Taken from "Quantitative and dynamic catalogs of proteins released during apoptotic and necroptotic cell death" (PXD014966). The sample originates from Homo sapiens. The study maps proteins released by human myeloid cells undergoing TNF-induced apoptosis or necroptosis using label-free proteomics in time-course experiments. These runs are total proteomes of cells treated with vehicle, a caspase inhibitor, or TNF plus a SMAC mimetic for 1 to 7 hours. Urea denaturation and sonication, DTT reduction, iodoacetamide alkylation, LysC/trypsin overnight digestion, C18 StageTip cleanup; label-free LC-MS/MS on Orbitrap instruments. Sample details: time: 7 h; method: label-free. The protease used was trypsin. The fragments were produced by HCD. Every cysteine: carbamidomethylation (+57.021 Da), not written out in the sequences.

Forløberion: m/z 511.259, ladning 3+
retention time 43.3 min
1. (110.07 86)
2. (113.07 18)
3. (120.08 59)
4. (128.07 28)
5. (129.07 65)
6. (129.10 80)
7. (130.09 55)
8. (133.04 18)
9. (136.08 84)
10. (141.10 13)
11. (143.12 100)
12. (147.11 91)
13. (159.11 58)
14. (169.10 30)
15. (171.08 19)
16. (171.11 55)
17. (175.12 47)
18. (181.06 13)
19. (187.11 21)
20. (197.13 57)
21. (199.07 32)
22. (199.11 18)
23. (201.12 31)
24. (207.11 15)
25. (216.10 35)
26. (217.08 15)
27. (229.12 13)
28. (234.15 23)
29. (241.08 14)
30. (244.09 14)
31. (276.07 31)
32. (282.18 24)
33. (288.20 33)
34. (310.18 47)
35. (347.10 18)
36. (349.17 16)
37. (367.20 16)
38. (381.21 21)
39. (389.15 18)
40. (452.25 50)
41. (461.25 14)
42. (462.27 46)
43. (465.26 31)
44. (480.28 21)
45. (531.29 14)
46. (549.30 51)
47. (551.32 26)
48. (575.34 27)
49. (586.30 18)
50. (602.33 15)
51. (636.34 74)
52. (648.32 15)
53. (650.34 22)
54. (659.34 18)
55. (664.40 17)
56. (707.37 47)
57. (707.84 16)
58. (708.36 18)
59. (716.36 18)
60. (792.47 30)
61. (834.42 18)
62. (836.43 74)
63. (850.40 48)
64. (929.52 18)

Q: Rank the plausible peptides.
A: PTPALSEEASSSSIR, 0.99

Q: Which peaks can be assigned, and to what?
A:
175.12: y1
288.20: y2
462.27: y4
549.30: y5
636.34: y6
707.37: y7
199.11: b2
367.20: b4
480.28: b5
531.29: y5-18
171.11: a2
282.18: internal-PAL

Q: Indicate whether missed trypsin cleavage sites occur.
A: Count: 0.

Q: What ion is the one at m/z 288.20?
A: m/z 288.20 is identified as y2, representing the last 2 residues (IR), charge 1+.

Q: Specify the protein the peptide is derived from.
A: MICOS complex subunit MIC60 (IMMT, Q16891), residues 181 to 195.